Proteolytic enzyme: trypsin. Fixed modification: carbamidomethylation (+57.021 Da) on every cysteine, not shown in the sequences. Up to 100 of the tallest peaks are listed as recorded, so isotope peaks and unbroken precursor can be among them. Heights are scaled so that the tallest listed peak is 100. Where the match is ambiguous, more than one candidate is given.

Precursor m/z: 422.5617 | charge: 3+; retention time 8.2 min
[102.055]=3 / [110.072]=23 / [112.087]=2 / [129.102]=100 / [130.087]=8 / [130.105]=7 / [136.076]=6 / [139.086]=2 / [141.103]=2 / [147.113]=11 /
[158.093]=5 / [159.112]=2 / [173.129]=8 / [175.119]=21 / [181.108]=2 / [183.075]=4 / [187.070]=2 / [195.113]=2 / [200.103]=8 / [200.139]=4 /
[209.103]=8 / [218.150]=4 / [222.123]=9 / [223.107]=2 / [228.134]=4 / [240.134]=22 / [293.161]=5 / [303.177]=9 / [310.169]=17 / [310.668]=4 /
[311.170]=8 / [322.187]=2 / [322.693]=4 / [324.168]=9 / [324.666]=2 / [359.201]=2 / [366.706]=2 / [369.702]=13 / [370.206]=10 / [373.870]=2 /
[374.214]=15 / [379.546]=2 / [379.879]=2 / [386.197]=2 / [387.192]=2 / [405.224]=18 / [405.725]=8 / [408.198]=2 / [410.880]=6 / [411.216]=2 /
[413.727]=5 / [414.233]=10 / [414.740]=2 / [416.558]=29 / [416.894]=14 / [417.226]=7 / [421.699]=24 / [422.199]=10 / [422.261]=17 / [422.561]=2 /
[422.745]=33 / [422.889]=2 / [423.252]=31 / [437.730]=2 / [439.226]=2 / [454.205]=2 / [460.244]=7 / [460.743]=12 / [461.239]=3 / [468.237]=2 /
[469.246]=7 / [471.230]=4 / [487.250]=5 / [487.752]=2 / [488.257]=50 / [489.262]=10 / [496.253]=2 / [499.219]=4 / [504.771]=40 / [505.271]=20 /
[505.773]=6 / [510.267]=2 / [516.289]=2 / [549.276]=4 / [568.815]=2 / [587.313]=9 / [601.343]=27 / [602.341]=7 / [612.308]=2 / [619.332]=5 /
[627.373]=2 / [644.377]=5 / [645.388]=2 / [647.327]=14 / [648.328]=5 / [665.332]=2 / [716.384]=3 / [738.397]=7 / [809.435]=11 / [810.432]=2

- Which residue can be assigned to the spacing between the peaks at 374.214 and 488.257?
  Here the gap is 114.043, a match for asparagine (N) with its residue mass of 114.043.

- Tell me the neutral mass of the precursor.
  Mass (neutral) 1264.663 Da, computed as (m/z − 1.00728) × 3.

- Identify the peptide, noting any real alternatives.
  EKAQAHINAGAR
Posterior probability: 0.99

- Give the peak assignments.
  y(1)+ = 175.119 | y(3)+ = 303.177 | y(4)+ = 374.214 | y(5)+ = 488.257 | y(6)+ = 601.343 | y(7)+ = 738.397 | y(7)++ = 369.702 | y(8)+ = 809.435 | y(8)++ = 405.224 | y(9)++ = 469.246 | y(10)++ = 504.771 | y(11)++ = 568.815 | y(11)+++ = 379.546 | b(6)+ = 665.332 | y(1)-NH3+ = 158.093 | y(5)-NH3+ = 471.230 | y(9)-NH3++ = 460.743 | y(10)-NH3++ = 496.253 | b(2)-H2O+ = 240.134 | b(4)-H2O+ = 439.226 | b(5)-H2O+ = 510.267 | b(6)-H2O+ = 647.327 | b(6)-H2O++ = 324.168 | b(8)-H2O++ = 437.730 | a(1)+ = 102.055 | precursor-H2O+++ = 416.558 | precursor+++ = 422.561 | int. AH-CO = 181.108 | int. AQ = 200.103 | int. KA = 200.139 | int. AH = 209.103 | int. IN = 228.134 | int. AHI = 322.187 | int. AQAH = 408.198 | immonium H = 110.072 | immonium R-NH3 = 112.087 | b(6)-H2O++ isotope = 324.666 | y(7)++ isotope = 370.206 | y(11)+++ isotope = 379.879 | y(8)++ isotope = 405.725 | precursor-H2O+++ isotope = 416.894 | precursor-H2O+++ 2nd isotope = 417.226 | y(5)+ isotope = 489.262 | y(10)++ isotope = 505.271 | y(10)++ 2nd isotope = 505.773 | y(6)+ isotope = 602.341 | b(6)-H2O+ isotope = 648.328 | y(8)+ isotope = 810.432